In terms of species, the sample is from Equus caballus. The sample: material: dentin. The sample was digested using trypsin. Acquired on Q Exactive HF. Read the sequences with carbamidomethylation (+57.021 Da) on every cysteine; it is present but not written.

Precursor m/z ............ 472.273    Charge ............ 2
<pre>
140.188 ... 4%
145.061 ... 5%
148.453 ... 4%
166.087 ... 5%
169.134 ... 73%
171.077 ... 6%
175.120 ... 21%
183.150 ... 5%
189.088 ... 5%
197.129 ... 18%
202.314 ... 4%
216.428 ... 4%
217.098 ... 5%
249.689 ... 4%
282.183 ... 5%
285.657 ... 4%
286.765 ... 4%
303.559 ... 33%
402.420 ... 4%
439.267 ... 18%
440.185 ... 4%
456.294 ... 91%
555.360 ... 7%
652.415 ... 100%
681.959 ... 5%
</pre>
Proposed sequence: SGFPVPLAR
Assignment confidence: almost certain, 99%
Lower-ranked matches: none
Mods: none
Monoisotopic mass: 942.5287 Da
Cleavages seen: 5 of 8
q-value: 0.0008
Species: Equus caballus
Neutral mass: 942.531 Da
Residues whose order the peaks leave open: S1-G2, P6-A8
Assignments:
| m/z | ion |
|---|---|
| 175.120 | y1 |
| 456.294 | y4 |
| 555.360 | y5 |
| 652.415 | y6 |
| 145.061 | b2 |
| 439.267 | y4-NH3 |
| 169.134 | int. PV-CO |
| 197.129 | int. PV |
| 282.183 | int. PLA |